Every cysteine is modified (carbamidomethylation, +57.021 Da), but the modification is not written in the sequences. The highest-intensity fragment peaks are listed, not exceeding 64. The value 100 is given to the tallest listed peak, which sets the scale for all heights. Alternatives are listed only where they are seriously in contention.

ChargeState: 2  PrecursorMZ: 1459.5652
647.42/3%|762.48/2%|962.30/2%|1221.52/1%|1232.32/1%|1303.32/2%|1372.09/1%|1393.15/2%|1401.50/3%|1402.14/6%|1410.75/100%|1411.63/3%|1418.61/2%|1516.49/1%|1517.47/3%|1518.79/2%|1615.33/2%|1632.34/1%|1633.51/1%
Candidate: VEEEQEADEEDVS(ph)EEEAEDREGASK
Confidence: 0.85
Not ruled out: something else, probability 0.15
Chemical formula: C111H173N30O60P; Monoisotopic mass: 2917.1146 Da; Precursor mass error: +0.4 ppm; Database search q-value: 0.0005; Organism: Mus musculus; Measured neutral mass: 2917.116 Da
Assigned peaks:
647.42/3% y6|762.48/2% unassigned|962.30/2% y9|1221.52/1% unassigned|1232.32/1% unassigned|1303.32/2% b11|1372.09/1% unassigned|1393.15/2% unassigned|1401.50/3% unassigned|1402.14/6% unassigned|1410.75/100% precursor-H3PO4²⁺|1411.63/3% unassigned|1418.61/2% y13-H3PO4|1516.49/1% unassigned|1517.47/3% y14-H3PO4|1518.79/2% unassigned|1615.33/2% unassigned|1632.34/1% unassigned|1633.51/1% unassigned

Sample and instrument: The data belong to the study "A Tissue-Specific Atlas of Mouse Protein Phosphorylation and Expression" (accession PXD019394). The sample under study is from Mus musculus. Tissue protein extracts separated by SDS-PAGE (65 µg), gel slices digested in-gel with trypsin; phosphopeptides enriched by SCX fractionation and IMAC; LC-MS/MS on LTQ-Velos-Orbitrap. Recorded for this sample: run type: fraction series; material: testis; extract: phosphopeptides, SCX-IMAC enrichment; fraction: 10. The proteins underwent trypsin digestion. Precursors were fragmented using CID. Fragment tolerance: 0.5 m/z.